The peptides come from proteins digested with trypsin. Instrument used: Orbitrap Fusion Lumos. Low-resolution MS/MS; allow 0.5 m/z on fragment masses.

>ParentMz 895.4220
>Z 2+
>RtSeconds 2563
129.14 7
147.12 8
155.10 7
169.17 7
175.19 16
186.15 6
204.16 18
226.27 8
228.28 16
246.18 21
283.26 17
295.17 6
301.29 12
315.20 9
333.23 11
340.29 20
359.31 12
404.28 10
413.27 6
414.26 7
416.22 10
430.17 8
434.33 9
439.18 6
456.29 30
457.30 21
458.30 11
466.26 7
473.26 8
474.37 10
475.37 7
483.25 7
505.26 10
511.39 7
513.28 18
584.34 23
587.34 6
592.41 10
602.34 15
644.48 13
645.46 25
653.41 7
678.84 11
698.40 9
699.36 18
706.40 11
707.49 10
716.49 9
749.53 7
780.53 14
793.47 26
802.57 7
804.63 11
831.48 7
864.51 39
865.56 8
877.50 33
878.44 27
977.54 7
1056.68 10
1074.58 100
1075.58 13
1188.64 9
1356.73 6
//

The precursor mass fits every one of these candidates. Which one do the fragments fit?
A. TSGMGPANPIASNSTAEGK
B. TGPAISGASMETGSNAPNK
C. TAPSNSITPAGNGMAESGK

Candidate A, TSGMGPANPIASNSTAEGK. Compare the matched b and y ions: 19 for A, 2 for B and 4 for C.

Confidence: confident
Marked peaks:
ion	m/z
y1+	147.12
y2+	204.16
y3+	333.23
y4+	404.28
y5+	505.26
y6+	592.41
y7+	706.40
y8+	793.47
y9+	864.51
y10+	977.54
y11+	1074.58
y12+	1188.64
y14+	1356.73
y14++	678.84
b3+	246.18
b5+	434.33
b7+	602.34
b8+	716.49
y1-H2O+	129.14
y2-H2O+	186.15
y3-H2O+	315.20
b3-H2O+	228.28
b4-H2O+	359.31
b5-H2O+	416.22
b6-H2O+	513.28
b7-H2O+	584.34
b8-H2O+	698.40
b8-NH3+	699.36
y9+ isotope	865.56
y11+ isotope	1075.58